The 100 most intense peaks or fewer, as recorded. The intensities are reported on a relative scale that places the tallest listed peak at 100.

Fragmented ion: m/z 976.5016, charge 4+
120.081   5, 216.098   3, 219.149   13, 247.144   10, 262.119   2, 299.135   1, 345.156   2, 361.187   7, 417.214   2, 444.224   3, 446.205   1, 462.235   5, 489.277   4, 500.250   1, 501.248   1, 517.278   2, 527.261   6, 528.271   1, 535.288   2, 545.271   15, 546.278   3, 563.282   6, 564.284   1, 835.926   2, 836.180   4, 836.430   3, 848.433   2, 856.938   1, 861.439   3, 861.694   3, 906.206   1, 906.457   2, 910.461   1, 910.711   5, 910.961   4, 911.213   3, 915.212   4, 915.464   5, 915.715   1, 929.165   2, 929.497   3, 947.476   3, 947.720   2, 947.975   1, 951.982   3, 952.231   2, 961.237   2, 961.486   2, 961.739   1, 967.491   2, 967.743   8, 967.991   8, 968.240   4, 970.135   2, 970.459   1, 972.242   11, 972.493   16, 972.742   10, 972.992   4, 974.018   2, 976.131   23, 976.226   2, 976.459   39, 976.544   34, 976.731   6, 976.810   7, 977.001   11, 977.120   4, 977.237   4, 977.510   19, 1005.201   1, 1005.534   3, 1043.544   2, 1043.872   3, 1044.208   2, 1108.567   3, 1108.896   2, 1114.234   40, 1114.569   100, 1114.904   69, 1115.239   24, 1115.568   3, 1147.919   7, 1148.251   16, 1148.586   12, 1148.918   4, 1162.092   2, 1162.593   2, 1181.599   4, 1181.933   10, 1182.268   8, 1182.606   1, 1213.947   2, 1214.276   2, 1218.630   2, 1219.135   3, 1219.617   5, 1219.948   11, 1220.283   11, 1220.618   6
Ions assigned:
1114.569,y29+++ M+1
1114.904,y29+++ M+2
1114.234,y29+++
1115.239,y29+++ M+3
1148.251,y30+++ M+1
972.493,p-NH3++++ M+1
545.271,b5-H2O
219.149,a2
1148.586,y30+++ M+2
1219.948,y32+++ M+1
1220.283,y32+++ M+2
972.242,p-NH3++++
1181.933,y31+++ M+1
247.144,b2
972.742,p-NH3++++ M+2
1182.268,y31+++ M+2
361.187,b3
1147.919,y30+++
1220.618,y32+++ M+3
563.282,b5
1219.617,y32+++
462.235,b4
120.081,imm(F)
489.277,y4
1148.918,y30+++ M+3
972.992,p-NH3++++ M+3
1181.599,y31+++
1005.534,y26+++ M+1
546.278,b5-H2O M+1
1219.135,y21++ M+1
444.224,b4-H2O
1043.872,y27+++ M+1
929.497,y24+++ M+1
1044.208,y27+++ M+2
1043.544,y27+++
929.165,y24+++
1162.593,y20++ M+1
535.288,a5
1218.630,y21++
1162.092,y20++
1182.606,y31+++ M+3
1005.201,y26+++
564.284,b5 M+1
Peptide: VFNTTPDDLDLHVIYDVSHNIAKVEQHVVDGKER, good, 90%
Mods: none
Elemental formula: C172H268N48O56
Theoretical neutral mass: 3901.9599 Da
Error: +4.5 ppm
Share of listed intensity explained: 63%
Cleavages seen: 10 of 33
Protein: RNA-splicing ligase RtcB homolog (RTCB, Q9Y3I0)
Organism: Homo sapiens
Stretches of unproven order: V1-F2, P6-D7, L9-D10, L11-V13, Y15-D30, G31-R34

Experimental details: Sample from Homo sapiens. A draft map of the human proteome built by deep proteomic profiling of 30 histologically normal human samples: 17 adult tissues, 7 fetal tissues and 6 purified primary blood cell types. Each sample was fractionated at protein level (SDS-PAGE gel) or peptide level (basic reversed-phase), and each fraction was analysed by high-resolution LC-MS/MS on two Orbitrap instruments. Sample conditions: clinical group: histologically normal; time: fetal; material: ovary; extract: basic reversed-phase peptide fractionation; method: basic reversed-phase fractionation, LTQ Orbitrap Velos; fraction: 14. The peptides result from digestion with trypsin. Peptide fragmentation: HCD.